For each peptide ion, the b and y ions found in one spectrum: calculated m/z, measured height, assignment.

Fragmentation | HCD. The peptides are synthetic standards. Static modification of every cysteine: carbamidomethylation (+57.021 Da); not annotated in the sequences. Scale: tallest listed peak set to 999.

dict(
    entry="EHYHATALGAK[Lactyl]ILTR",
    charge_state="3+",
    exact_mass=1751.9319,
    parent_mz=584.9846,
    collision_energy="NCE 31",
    peaks={175.119: (524, "y1"), 267.109: (161, "b2"), 276.167: (194, "y2"), 319.638: (67, "b5^2"), 351.729: (182, "y5^2"), 370.162: (252, "b6^2"), 387.248: (43, "y6^2"), 389.251: (512, "y3"), 405.680: (293, "b7^2"), 415.758: (55, "y7^2"), 430.172: (51, "b3"), 462.222: (75, "b8^2"), 472.300: (101, "y8^2"), 490.733: (49, "b9^2"), 502.335: (762, "y4"), 526.251: (161, "b10^2"), 626.309: (220, "b11^2"), 638.268: (113, "b5"), 702.451: (392, "y5"), 739.316: (72, "b6"), 773.488: (346, "y6"), 789.917: (19, "b14^2"), 810.353: (251, "b7"), 830.509: (999, "y7"), 923.437: (172, "b8"), 943.594: (164, "y8"), 980.458: (68, "b9"), 1014.631: (53, "y9"), 1051.496: (225, "b10"), 1115.678: (35, "y10"), 1251.612: (29, "b11")}
)

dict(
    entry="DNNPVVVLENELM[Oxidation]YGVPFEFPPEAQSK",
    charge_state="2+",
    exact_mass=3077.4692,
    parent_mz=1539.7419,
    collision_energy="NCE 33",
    peaks={147.113: (14, "y1"), 230.077: (71, "b2"), 234.145: (31, "y2"), 344.120: (77, "b3"), 362.203: (34, "y3"), 433.241: (66, "y4"), 441.173: (43, "b4"), 540.241: (80, "b5"), 562.283: (19, "y5"), 639.310: (80, "b6"), 659.336: (111, "y6"), 738.378: (157, "b7"), 756.389: (999, "y7"), 851.462: (31, "b8"), 903.457: (140, "y8"), 980.505: (19, "b9"), 1032.500: (30, "y9"), 1179.568: (23, "y10"), 1223.590: (17, "b11"), 1276.621: (299, "y11"), 1432.711: (30, "y13")}
)

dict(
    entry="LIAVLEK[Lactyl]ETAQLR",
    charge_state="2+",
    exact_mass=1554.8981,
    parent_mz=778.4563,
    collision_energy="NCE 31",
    peaks={175.119: (780, "y1"), 227.175: (736, "b2"), 288.203: (275, "y2"), 298.213: (997, "b3"), 397.281: (401, "b4"), 416.262: (42, "y3"), 487.299: (232, "y4"), 510.365: (25, "b5"), 580.320: (106, "y9^2"), 588.346: (312, "y5"), 629.854: (78, "y10^2"), 717.389: (419, "y6"), 917.505: (556, "y7"), 1046.548: (649, "y8"), 1069.614: (63, "b9"), 1140.651: (14, "b10"), 1159.632: (999, "y9"), 1258.700: (82, "y10"), 1329.737: (341, "y11"), 1442.821: (9, "y12")}
)

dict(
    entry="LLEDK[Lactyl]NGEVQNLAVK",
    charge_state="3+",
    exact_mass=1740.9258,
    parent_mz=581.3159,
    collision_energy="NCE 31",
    peaks={147.113: (898, "y1"), 159.113: (13, "y3^2"), 227.175: (539, "b2"), 246.181: (324, "y2"), 317.218: (194, "y3"), 336.706: (46, "y6^2"), 356.218: (168, "b3"), 386.240: (242, "y7^2"), 393.206: (44, "b6^2"), 430.302: (264, "y4"), 471.245: (195, "b4"), 479.272: (6, "y9^2"), 486.238: (115, "b8^2"), 544.345: (384, "y5"), 656.823: (65, "b11^2"), 671.361: (209, "b5"), 672.404: (999, "y6"), 713.365: (136, "b12^2"), 758.386: (4, "y13^2"), 771.472: (772, "y7"), 798.417: (6, "b14^2"), 842.425: (114, "b7"), 900.515: (210, "y8"), 957.536: (123, "y9"), 971.468: (287, "b8"), 1070.536: (42, "b9"), 1071.579: (58, "y10"), 1198.595: (22, "b10"), 1312.638: (15, "b11")}
)

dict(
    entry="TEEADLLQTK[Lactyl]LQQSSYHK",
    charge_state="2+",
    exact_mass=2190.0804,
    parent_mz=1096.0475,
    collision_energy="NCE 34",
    peaks={147.113: (374, "y1"), 231.098: (705, "b2"), 284.172: (325, "y2"), 360.140: (535, "b3"), 431.177: (230, "b4"), 447.235: (158, "y3"), 546.204: (625, "b5"), 621.299: (353, "y5"), 659.288: (326, "b6"), 749.358: (236, "y6"), 877.416: (447, "y7"), 990.500: (459, "y8"), 1190.616: (549, "y9"), 1291.664: (999, "y10"), 1419.723: (486, "y11"), 1532.807: (542, "y12")}
)

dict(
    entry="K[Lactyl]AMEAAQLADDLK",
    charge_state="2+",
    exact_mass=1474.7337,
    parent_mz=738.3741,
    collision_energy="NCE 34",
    peaks={147.113: (249, "y1"), 260.197: (233, "y2"), 272.160: (952, "b2"), 375.224: (195, "y3"), 403.201: (837, "b3"), 490.251: (254, "y4"), 532.244: (116, "b4"), 561.288: (434, "y5"), 603.281: (83, "b5"), 674.318: (52, "b6"), 674.372: (406, "y6"), 802.430: (165, "y7"), 873.468: (569, "y8"), 944.505: (650, "y9"), 1073.547: (616, "y10"), 1204.588: (999, "y11"), 1275.625: (426, "y12")}
)

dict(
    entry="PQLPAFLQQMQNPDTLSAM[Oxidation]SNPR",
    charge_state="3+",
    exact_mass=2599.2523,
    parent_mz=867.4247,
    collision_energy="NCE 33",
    peaks={175.119: (831, "y1"), 226.119: (983, "b2"), 272.172: (389, "y2"), 339.203: (649, "b3"), 507.293: (174, "b5"), 602.785: (168, "y11^2"), 654.361: (453, "b6"), 691.319: (353, "y6"), 767.445: (175, "b7"), 778.351: (601, "y7"), 891.435: (198, "y8"), 992.483: (604, "y9"), 1204.563: (999, "y11"), 1318.606: (302, "y12"), 1396.704: (337, "b12")}
)

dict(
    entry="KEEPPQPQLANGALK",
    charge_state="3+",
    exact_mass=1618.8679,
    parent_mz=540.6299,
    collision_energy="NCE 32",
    peaks={147.113: (556, "y1"), 258.145: (166, "b2"), 260.197: (164, "y2"), 287.171: (142, "y6^2"), 291.150: (158, "b5^2"), 331.234: (32, "y3"), 343.713: (50, "y7^2"), 355.179: (316, "b6^2"), 387.187: (325, "b3"), 388.255: (76, "y4"), 456.269: (684, "y9^2"), 467.735: (49, "b8^2"), 484.240: (999, "b4"), 502.298: (60, "y5"), 524.277: (68, "b9^2"), 573.336: (368, "y6"), 581.293: (345, "b5"), 617.351: (231, "y12^2"), 681.872: (41, "y13^2"), 686.420: (664, "y7"), 709.352: (587, "b6"), 737.388: (198, "b14^2"), 806.404: (84, "b7"), 814.478: (172, "y8"), 911.531: (940, "y9")}
)

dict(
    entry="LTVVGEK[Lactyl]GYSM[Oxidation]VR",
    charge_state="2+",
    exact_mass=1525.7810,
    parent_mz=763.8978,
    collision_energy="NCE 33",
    peaks={175.119: (999, "y1"), 215.139: (628, "b2"), 274.187: (43, "y2"), 314.207: (427, "b3"), 413.276: (57, "b4"), 421.223: (57, "y3"), 464.731: (84, "y7^2"), 470.297: (41, "b5"), 508.255: (270, "y4"), 529.253: (32, "y8^2"), 599.340: (53, "b6"), 671.318: (187, "y5"), 728.340: (854, "y6"), 928.456: (333, "y7"), 1057.498: (108, "y8"), 1114.520: (792, "y9"), 1213.588: (222, "y10"), 1312.657: (42, "y11")}
)

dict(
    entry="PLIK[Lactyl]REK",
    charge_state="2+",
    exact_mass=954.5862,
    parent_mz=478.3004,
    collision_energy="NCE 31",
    peaks={147.113: (125, "y1"), 211.144: (599, "b2"), 276.155: (22, "y2"), 316.690: (28, "y4^2"), 324.228: (81, "b3"), 373.232: (69, "y5^2"), 429.774: (33, "y6^2"), 432.257: (323, "y3"), 524.344: (49, "b4"), 632.373: (466, "y4"), 745.457: (999, "y5"), 858.541: (162, "y6")}
)

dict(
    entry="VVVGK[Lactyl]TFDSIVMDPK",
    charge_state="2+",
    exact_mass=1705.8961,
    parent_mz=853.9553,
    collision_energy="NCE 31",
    peaks={147.113: (97, "y1"), 199.144: (999, "b2"), 244.166: (979, "y2"), 298.213: (57, "b3"), 355.234: (30, "b4"), 359.193: (312, "y3"), 490.233: (162, "y4"), 555.350: (19, "b5"), 589.301: (225, "y5"), 656.398: (9, "b6"), 676.842: (5, "y11^2"), 702.385: (26, "y6"), 754.887: (59, "y13^2"), 789.417: (95, "y7"), 803.466: (8, "b7"), 904.444: (164, "y8"), 918.493: (7, "b8"), 1051.513: (225, "y9"), 1152.561: (281, "y10"), 1348.718: (12, "b12"), 1352.677: (27, "y11"), 1409.698: (134, "y12"), 1508.766: (18, "y13")}
)

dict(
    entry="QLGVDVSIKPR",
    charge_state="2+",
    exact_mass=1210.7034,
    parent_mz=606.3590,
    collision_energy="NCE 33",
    peaks={175.119: (109, "y1"), 242.150: (39, "b2"), 272.172: (17, "y2"), 299.171: (12, "b3"), 350.229: (6, "y6^2"), 400.267: (9, "y3"), 485.788: (11, "y9^2"), 542.330: (999, "y10^2"), 600.383: (30, "y5"), 699.451: (20, "y6"), 812.451: (7, "b8"), 814.478: (35, "y7"), 970.568: (51, "y9"), 1083.652: (5, "y10")}
)